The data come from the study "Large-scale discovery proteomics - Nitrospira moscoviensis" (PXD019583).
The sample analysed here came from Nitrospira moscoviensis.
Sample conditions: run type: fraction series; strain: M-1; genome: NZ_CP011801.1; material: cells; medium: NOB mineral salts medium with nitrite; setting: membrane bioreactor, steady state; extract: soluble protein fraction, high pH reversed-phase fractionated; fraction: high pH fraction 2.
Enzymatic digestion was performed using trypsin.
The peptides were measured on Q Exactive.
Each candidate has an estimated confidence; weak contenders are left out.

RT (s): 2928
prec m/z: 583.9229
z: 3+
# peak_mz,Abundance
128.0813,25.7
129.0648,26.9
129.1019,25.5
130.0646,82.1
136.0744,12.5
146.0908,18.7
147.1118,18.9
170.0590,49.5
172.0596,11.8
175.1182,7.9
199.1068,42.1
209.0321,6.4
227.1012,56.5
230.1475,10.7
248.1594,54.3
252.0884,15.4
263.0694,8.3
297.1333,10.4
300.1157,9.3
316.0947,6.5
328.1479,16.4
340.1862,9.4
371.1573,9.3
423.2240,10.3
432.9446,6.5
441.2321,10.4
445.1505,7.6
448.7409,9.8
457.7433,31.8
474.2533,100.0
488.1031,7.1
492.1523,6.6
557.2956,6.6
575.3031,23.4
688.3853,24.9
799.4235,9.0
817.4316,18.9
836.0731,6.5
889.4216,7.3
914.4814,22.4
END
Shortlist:
  QWM[+15.9949]DDGSPELTPETK, 0.99
Mass error: -5.4 ppm
Share of listed intensity explained: 62%
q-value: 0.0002
What each peak is: y1-H2O (129.10); y1 (147.11); internal-TP (199.11); internal-PE (227.10); y2-H2O (230.15); y2 (248.16); internal-M[+15.9949]D (263.07); b2-H2O (297.13); internal-TPE (328.15); internal-PEL (340.19); internal-GSPE (371.16); internal-PELT (441.23); b3-NH3 (445.15); y8-H2O²⁺ (448.74); y8²⁺ (457.74); y4 (474.25); y5-H2O (557.30); y5 (575.30); y6 (688.39); y7-H2O (799.42); y7 (817.43); y8 (914.48)